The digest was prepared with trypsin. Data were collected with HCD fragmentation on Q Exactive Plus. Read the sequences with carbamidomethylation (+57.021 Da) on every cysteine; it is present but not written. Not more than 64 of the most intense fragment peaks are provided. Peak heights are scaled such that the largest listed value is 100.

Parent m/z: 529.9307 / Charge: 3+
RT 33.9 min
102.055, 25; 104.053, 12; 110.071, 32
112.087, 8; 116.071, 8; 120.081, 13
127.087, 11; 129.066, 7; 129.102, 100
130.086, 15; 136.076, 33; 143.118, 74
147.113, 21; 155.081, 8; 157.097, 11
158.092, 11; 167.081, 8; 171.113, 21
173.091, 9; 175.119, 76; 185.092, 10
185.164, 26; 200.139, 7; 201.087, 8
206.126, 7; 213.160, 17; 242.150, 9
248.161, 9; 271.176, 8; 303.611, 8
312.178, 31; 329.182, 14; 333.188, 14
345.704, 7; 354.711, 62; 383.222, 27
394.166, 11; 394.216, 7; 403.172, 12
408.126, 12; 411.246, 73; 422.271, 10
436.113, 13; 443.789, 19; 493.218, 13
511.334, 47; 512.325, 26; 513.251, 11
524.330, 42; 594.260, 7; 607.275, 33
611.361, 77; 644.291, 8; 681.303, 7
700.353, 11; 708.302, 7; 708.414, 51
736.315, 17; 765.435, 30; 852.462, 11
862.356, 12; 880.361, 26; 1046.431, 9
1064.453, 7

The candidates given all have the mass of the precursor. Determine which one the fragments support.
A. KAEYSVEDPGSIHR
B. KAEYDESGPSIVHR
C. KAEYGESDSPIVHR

KAEYDESGPSIVHR, option B.

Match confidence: 0.99
Peak labels: 102.055 -> imm(E); 110.071 -> imm(H); 112.087 -> imm(R-NH3); 127.087 -> int(GP-CO); 136.076 -> imm(Y); 155.081 -> int(GP); 157.097 -> int(PS-CO); 158.092 -> y1-NH3; 167.081 -> int(PS-H2O); 173.091 -> int(AE-CO); 175.119 -> y1; 185.092 -> int(PS); 185.164 -> int(IV-CO); 200.139 -> b2; 201.087 -> int(AE); 206.126 -> y3²⁺; 213.160 -> int(IV); 312.178 -> y2; 329.182 -> b3; 345.704 -> y6-H2O²⁺; 354.711 -> y6²⁺; 383.222 -> y7²⁺; 394.216 -> y3-NH3; 403.172 -> b7-H2O²⁺; 411.246 -> y3; 524.330 -> y4; 607.275 -> b5; 611.361 -> y5; 708.414 -> y6; 736.315 -> b6; 765.435 -> y7; 852.462 -> y8; 862.356 -> b8-H2O; 880.361 -> b8; 1046.431 -> b10-H2O; 1064.453 -> b10